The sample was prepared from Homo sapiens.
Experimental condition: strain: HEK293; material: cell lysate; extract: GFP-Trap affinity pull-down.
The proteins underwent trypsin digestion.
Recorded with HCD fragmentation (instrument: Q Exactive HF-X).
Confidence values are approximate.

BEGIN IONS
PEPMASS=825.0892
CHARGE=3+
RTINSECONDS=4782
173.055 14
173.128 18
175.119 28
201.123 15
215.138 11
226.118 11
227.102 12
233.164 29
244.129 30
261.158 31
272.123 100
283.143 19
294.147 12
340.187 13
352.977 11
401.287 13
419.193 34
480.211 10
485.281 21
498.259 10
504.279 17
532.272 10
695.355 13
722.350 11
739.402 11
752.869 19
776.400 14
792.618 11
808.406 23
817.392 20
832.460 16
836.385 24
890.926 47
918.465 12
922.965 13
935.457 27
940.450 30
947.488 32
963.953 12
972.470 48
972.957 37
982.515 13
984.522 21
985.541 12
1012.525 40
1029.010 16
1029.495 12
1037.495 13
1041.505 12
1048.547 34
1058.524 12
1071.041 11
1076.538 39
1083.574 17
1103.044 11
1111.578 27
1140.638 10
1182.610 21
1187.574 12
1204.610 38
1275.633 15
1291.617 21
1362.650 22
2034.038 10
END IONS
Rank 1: RPLGDSLSWVASQEDTNCILLR (90%)
Explained intensity: 27%; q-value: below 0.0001; Source protein: Protein Mis18-alpha (MIS18A, Q9NYP9); Position in protein: 90-111; Order not shown by the fragments: R1-L7, S8-W9, T16-I19
Labelled peaks:
m/z 175.119: y1 +R
m/z 401.287: y3 +LL
m/z 832.460: y7
m/z 947.488: y8 +D
m/z 1076.538: y9 +E
m/z 1204.610: y10 +Q
m/z 1291.617: y11 +S
m/z 1362.650: y12 +A
m/z 739.402: b7
m/z 1012.525: b9 +SW
m/z 1111.578: b10 +V
m/z 1182.610: b11 +A
m/z 1058.524: y9-H2O
m/z 1187.574: y10-NH3
m/z 722.350: y13-H2O++
m/z 984.522: a9
Apparently also in the isolation window: DGVFLYFEDNAGVIVNNKGEM[Oxidation]K [z=3] - b2 173.055, b3 272.123, y2 294.147, y4 480.211, b5 532.272, y7 836.385, y8 935.457